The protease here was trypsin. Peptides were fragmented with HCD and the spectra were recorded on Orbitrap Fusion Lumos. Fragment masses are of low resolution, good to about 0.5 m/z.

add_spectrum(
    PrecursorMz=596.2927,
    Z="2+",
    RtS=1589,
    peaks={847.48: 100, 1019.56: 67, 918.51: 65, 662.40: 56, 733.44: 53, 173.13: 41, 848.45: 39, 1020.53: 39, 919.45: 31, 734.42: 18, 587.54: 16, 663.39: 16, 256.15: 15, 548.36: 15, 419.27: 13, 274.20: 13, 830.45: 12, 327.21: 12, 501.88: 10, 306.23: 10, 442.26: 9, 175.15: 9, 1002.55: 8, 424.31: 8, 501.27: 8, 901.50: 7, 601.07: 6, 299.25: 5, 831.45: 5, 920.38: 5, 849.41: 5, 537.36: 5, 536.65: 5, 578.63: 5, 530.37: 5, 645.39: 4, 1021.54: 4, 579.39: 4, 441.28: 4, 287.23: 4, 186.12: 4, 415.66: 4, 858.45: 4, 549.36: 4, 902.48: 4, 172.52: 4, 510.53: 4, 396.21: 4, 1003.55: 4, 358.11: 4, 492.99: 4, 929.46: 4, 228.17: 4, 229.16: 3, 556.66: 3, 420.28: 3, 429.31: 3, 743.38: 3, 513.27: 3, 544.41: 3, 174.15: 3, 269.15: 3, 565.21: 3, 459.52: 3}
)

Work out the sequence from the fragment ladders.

At charge 2+, a precursor m/z of 596.2927 gives a neutral mass of 1190.571 Da.

y-ion series, C-terminus onward, starting at 19.018 (water plus a proton):
y1 175.15: +156.13 = R
y2 306.23: +131.08 = M
y3 419.27: +113.04 = L/I
y4 548.36: +129.09 = E
y5 662.40: +114.04 = N
y6 733.44: +71.04 = A
y7 847.48: +114.04 = N
y8 918.51: +71.03 = A
y9 1019.56: +101.05 = T
The gap from the last y ion to the whole peptide (MH+) is 172.02, which corresponds to a gap that may be A + T, or D + G (this step gives no order)

Beginning at a proton (1.007), read the b ions from the N-terminus:
b2 173.13: +172.12 = a gap that may be A + T, or D + G (this step gives no order)
b3 274.20: +101.07 = T

Result: [gap 172.12]TANANELMR, incomplete where a mass is shown. L stands for leucine or isoleucine, which have the same mass.

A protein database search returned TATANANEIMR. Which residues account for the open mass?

TA accounts for the 172.12 gap (calc. 172.085).
Its calculated mass is 1190.571 Da, and the precursor gives 1190.571.

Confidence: 0.99
What each peak is: 173.13 b2; 175.15 y1; 256.15 b3-18; 274.20 b3; 306.23 y2; 327.21 b4-18; 419.27 y3; 420.28 y3 isotope; 424.31 y7^2+; 441.28 b5-18; 442.26 b5-17; 513.27 b6-17; 548.36 y4; 549.36 y4 isotope; 587.54 parent-18^2+; 645.39 y5-17; 662.40 y5; 663.39 y5 isotope; 733.44 y6; 734.42 y6 isotope; 830.45 y7-17; 831.45 y7-17 isotope; 847.48 y7; 848.45 y7 isotope; 858.45 a9; 901.50 y8-17; 902.48 y8-17 isotope; 918.51 y8; 919.45 y8 isotope; 1002.55 y9-17; 1003.55 y9-17 isotope; 1019.56 y9; 1020.53 y9 isotope